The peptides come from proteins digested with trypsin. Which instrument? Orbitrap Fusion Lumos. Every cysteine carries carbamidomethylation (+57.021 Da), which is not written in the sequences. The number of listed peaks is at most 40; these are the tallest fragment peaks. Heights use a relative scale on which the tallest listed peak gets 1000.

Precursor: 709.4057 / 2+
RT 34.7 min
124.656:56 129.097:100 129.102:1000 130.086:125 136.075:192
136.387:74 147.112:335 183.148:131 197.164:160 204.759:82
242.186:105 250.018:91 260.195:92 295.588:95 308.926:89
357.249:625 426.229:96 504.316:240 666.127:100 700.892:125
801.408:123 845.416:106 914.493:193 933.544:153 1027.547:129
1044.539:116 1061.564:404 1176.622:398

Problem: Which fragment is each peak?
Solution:
129.102,y1-H2O
130.086,y1-NH3
147.112,y1
242.186,b2
260.195,y2
357.249,y3
504.316,y4
700.892,parent-NH3 2+
801.408,b7
914.493,b8
933.544,y8
1044.539,b9-NH3
1061.564,b9
1176.622,y10

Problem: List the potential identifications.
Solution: KIDQTNTLFPLK
Estimated probability: 99%

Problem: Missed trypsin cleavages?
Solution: Yes; the enzyme missed 1, after K1.